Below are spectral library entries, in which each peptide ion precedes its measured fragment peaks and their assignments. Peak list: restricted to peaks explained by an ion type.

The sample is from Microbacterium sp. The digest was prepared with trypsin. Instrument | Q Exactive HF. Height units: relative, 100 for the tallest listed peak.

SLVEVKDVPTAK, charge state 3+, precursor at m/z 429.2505
129.102 : 33 "y1-H2O"
130.086 : 6 "y1-NH3"
147.113 : 12 "y1"
173.129 : 100 "a2"
183.114 : 1 "b2-H2O"
185.165 : 5 "int(LV-CO)"
200.141 : 1 "y2-H2O"
201.123 : 31 "b2"
213.159 : 2 "int(LV)"
218.151 : 6 "y2"
228.171 : 4 "int(VK)"
229.119 : 20 "int(VE)"
319.198 : 1 "y3"
343.199 : 1 "int(VKD)"
398.241 : 2 "y4-H2O"
416.251 : 12 "y4"
515.320 : 5 "y5"
630.343 : 10 "y6"
758.445 : 7 "y7"
857.511 : 5 "y8"
986.554 : 1 "y9"
Confidence: high

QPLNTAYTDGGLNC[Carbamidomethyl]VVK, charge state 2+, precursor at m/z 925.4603
129.102 : 18 "y1-H2O"
130.086 : 16 "y1-NH3"
133.043 : 10 "C(cam) immonium"
147.113 : 50 "y1"
208.108 : 42 "b2-H2O"
209.092 : 11 "b2-NH3"
216.098 : 13 "int(NT)"
228.134 : 31 "int(LN)"
246.182 : 42 "y2"
322.178 : 13 "b3-NH3"
339.201 : 14 "b3"
436.219 : 17 "b4-NH3"
505.280 : 10 "y4"
537.267 : 54 "b5-NH3"
619.323 : 14 "y5"
846.456 : 66 "y8"
961.476 : 30 "y9"
986.467 : 11 "b9-H2O"
1062.529 : 100 "y10"
1100.509 : 15 "b11-H2O"
1225.591 : 97 "y11"
1296.622 : 72 "y12"
1397.667 : 39 "y13"
1511.709 : 18 "y14"
Confidence: high

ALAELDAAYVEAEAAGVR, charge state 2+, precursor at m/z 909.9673
136.076 : 15 "Y immonium"
157.133 : 40 "a2"
173.092 : 13 "int(AE-CO)"
175.119 : 47 "y1"
185.129 : 60 "b2"
201.087 : 45 "int(AE)"
228.135 : 11 "int(AGV)"
256.166 : 37 "b3"
314.172 : 15 "int(LAE)"
331.210 : 11 "y3"
385.210 : 20 "b4"
473.285 : 19 "y5"
673.360 : 47 "y7"
802.404 : 54 "y8"
901.475 : 61 "y9"
1064.537 : 89 "y10"
1135.578 : 83 "y11"
1206.606 : 45 "y12"
1321.640 : 100 "y13"
1434.719 : 36 "y14"
Confidence: high

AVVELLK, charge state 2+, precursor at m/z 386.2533
72.081 : 41 "V immonium"
86.097 : 100 "L/I immonium"
143.118 : 72 "a2"
147.112 : 13 "y1"
171.113 : 10 "b2"
260.197 : 10 "y2"
601.401 : 38 "y5"
Confidence: fairly high